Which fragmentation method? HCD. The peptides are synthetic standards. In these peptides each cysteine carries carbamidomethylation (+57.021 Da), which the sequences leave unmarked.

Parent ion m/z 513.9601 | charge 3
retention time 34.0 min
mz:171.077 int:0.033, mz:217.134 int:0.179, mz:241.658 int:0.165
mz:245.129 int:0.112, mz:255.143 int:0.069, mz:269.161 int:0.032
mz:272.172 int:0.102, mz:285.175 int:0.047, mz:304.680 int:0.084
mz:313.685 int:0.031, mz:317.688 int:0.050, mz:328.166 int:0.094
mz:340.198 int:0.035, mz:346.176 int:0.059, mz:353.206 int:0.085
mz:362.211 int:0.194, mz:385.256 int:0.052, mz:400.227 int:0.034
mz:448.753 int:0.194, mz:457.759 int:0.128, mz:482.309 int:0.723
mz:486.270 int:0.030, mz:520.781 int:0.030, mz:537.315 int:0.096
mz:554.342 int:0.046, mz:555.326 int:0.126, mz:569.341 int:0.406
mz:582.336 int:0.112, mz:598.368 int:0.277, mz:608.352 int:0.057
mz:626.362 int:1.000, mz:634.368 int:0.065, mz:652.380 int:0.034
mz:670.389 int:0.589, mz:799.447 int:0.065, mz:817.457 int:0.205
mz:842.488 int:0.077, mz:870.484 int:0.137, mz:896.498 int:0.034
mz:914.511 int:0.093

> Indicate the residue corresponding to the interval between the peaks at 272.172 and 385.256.
Observed 113.084, residue mass 113.084, matched to leucine or isoleucine (L/I).

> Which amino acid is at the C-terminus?
R (arginine).

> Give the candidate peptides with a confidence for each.
LRSPTAPFTSPLPR
Match probability: 0.99
Close rivals: none close

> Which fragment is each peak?
272.172 y_2; 385.256 y_3; 482.309 y_4; 241.658 y_4++; 569.341 y_5; 285.175 y_5++; 670.389 y_6; 817.457 y_7; 914.511 y_8; 457.759 y_8++; 555.326 b_5; 626.362 b_6; 313.685 b_6++; 362.211 b_7++; 870.484 b_8; 486.270 b_9++; 255.143 y_2-NH3; 652.380 y_6-H2O; 799.447 y_7-H2O; 400.227 y_7-H2O++; 896.498 y_8-H2O; 448.753 y_8-H2O++; 340.198 b_3-NH3; 537.315 b_5-H2O; 269.161 b_5-H2O++; 608.352 b_6-H2O; 304.680 b_6-H2O++; 353.206 b_7-H2O++; 520.781 b_10-H2O++; 598.368 a_6; 842.488 a_8; 217.134 internal-PF-CO; 245.129 internal-PF; 328.166 internal-PFT-H2O; 346.176 internal-PFT

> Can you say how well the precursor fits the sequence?
Calc. m/z 513.9596, error +1.0 ppm.

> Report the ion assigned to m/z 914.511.
The peak at m/z 914.511 is assigned to y_8, which represents the last 8 residues (PFTSPLPR), charge 1+.